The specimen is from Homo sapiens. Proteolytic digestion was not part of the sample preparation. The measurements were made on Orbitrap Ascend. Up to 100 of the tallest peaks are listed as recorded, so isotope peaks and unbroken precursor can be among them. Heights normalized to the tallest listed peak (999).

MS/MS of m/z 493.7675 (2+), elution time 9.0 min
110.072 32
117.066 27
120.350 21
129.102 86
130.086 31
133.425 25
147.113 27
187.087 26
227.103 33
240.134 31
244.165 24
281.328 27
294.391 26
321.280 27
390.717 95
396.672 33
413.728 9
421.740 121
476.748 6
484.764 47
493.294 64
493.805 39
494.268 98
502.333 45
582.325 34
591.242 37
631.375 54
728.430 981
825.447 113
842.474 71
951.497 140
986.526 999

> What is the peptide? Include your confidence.
GSNPEVQKK, high, 99%

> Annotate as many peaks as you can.
147.113 -> y1, 502.333 -> y4, 631.375 -> y5, 728.430 -> y6, 842.474 -> y7, 421.740 -> y7(2+), 129.102 -> y1-H2O, 130.086 -> y1-NH3, 825.447 -> y7-NH3, 117.066 -> a2, 484.764 -> prec-H2O(2+), 986.526 -> prec, 227.103 -> PE internal, 582.325 -> PEVQK internal

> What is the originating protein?
Cytochrome P450 4V2 (CYP4V2, Q6ZWL3), residues 346 to 354.

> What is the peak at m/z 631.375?
It is y5 at m/z 631.375: the last 5 residues (EVQKK), charge 1+.

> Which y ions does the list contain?
y1, y4, y5, y6 and y7.